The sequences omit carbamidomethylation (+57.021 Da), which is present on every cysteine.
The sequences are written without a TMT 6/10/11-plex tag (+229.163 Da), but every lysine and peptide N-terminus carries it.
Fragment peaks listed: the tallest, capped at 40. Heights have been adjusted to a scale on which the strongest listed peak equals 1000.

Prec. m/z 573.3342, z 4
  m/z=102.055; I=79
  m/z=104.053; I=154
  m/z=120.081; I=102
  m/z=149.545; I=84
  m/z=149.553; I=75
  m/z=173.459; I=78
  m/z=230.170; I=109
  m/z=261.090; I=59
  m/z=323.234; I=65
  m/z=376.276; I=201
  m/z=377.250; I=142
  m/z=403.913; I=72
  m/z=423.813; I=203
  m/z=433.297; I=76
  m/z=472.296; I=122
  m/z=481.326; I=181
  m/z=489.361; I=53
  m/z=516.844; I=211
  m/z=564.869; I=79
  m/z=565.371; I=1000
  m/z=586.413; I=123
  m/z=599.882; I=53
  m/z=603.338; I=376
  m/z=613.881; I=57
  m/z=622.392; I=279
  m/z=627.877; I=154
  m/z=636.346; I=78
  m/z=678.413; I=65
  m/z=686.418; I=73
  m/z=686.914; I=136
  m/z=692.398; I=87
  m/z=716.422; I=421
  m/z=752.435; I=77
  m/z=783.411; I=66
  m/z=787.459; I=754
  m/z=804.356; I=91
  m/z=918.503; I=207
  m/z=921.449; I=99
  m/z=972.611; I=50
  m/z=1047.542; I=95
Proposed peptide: LEMIAMENPADLKK
Probability: 0.98
PTMs: only the fixed ones; Molecular formula: C93[13C]12H179N20[15N]3O28S2; Error: +1.4 ppm; Bonds covered: 11 of 13; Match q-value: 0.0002; From protein: Ubiquitin-protein ligase E3A (UBE3A, Q05086); Protein positions: 540-553; Taxon: Homo sapiens; Order not shown by the fragments: L1-E2, L12-K13
Annotated peaks: Imm-E 102.055, Imm-M 104.053, tag ion 230.170, EM internal 261.090, y1 376.276, y6(3+) 377.250, y3(2+) 423.813, b2 472.296, y4(2+) 481.326, y5(2+) 516.844, y6(2+) 565.371, b3 603.338, y7-NH3(2+) 613.881, y7(2+) 622.392, y8(2+) 686.914, b4 716.422, y9(2+) 752.435, b5 787.459, b6 918.503, b7 1047.542

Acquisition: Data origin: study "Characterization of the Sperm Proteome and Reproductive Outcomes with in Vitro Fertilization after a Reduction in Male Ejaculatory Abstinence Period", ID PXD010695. Source organism: Homo sapiens. Sample conditions: material: sperm from semen; clinical group: normal. Protein digestion was performed with trypsin. Setup: Orbitrap Fusion, HCD.